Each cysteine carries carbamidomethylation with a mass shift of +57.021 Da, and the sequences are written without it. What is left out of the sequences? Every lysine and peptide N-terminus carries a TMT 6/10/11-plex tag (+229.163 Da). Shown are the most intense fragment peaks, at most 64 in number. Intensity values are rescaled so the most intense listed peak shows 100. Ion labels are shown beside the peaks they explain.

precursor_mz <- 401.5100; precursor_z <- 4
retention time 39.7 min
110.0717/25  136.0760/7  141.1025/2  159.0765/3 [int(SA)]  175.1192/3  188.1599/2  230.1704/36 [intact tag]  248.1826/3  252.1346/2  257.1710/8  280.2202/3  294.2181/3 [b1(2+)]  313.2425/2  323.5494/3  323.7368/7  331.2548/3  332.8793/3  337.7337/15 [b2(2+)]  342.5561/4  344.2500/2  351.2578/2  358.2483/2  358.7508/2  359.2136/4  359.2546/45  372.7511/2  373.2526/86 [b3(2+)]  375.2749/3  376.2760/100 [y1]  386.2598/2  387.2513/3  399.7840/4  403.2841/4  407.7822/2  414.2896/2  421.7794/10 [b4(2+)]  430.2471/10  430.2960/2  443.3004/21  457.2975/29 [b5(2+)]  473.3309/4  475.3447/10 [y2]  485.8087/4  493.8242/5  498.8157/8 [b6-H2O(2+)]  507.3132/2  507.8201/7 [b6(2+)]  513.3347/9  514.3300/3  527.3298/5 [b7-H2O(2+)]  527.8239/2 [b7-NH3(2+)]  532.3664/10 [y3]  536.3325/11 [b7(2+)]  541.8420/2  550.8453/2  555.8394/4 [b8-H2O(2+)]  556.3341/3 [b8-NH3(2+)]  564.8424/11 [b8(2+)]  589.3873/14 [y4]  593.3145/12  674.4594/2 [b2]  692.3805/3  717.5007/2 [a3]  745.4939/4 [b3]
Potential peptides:
1. KSAPATGGVK	very high, 99%
PTMs: only the fixed ones | Calculated mass: 1602.0073 Da | Precursor error: +2.2 ppm | Share of listed intensity explained: 61% | Backbone bonds with an ion: 9 of 9 | Measured neutral mass: 1602.011 Da

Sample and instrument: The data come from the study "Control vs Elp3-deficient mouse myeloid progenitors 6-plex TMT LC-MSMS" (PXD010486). The sample analysed here came from Mus musculus. The sample: material: bone marrow myeloid progenitor cells (Lineage- Sca1- Kit+); genotypes mixed: control (Elp3 floxed) and Elp3-deficient (Elp3 floxed vav-iCre), 3 each. Digested with trypsin. Data were collected on Q Exactive.